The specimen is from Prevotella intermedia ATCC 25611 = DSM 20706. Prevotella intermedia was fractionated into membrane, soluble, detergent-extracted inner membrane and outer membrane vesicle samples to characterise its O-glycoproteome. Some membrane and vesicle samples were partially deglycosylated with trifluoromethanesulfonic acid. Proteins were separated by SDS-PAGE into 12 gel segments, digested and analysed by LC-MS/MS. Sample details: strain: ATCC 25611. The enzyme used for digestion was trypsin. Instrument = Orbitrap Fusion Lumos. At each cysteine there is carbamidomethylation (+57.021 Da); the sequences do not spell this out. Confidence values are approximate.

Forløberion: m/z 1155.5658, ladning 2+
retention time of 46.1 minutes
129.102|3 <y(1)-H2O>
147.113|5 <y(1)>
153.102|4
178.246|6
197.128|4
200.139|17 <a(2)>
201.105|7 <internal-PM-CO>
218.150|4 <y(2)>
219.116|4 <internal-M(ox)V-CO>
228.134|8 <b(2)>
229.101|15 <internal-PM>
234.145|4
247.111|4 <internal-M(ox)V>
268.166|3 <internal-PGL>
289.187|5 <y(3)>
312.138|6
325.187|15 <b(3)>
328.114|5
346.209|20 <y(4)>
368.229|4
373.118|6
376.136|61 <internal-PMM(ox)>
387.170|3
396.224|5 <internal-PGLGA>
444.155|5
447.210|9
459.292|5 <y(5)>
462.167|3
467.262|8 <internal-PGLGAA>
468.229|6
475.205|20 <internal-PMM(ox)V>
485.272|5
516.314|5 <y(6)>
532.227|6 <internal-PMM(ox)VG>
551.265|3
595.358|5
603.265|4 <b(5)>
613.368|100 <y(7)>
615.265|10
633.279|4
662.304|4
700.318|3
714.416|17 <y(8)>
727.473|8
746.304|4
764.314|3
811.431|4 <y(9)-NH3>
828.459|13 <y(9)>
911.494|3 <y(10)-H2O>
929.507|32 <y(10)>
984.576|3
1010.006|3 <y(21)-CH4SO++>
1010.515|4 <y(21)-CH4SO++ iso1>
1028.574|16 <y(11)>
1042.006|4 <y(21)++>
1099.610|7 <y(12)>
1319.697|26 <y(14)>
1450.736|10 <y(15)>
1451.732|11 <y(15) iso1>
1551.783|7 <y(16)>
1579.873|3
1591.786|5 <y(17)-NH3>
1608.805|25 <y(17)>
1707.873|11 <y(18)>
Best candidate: NLPMM(ox)VGTMYGAVTNTPGLGAAK
Chance of being right: 60%
Competing matches: NLPM(ox)MVGTMYGAVTNTPGLGAAK 40%
The fragments leave the site open.